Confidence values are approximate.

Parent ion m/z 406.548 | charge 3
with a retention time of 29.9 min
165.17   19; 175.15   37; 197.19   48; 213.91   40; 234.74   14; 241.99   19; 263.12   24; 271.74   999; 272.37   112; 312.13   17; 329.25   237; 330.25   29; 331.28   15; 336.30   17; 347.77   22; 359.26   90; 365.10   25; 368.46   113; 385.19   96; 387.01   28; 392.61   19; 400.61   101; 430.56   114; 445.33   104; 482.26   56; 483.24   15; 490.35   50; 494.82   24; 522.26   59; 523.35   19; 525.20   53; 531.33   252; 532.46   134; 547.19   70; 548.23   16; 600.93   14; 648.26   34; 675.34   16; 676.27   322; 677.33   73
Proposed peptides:
  (tmt)-EMGEGRPGR, secure, 99%
Modifications: a TMT 6/10/11-plex tag on the N-terminus | Bonds covered: 6 of 8 | From protein: protein-tyrosine-phosphatase (PAPYR_2310, A0ABQ8UQ43) | Measured neutral mass: 1216.622 Da | Residues whose order the peaks leave open: G5-R6, P7-G8
What each peak is:
mz,ion
271.74,y5^2
676.27,b4
329.25,y3
430.56,y8^2
445.33,b6^2
400.61,precursor-H2O^3
359.26,b1
677.33,b4+i
547.19,b3
522.26,b8^2
490.35,b2
175.15,y1
548.23,b3+i

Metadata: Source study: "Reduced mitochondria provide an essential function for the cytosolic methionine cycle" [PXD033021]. The sample originates from Paratrimastix pyriformis. Conditions of this sample: material: cells; tmt channels: differential centrifugation subcellular fractions (LOPIT). The peptides come from proteins digested with trypsin. The instrument in this experiment was Orbitrap Fusion; ions were fragmented by CID. Fragment tolerance: 0.5 m/z.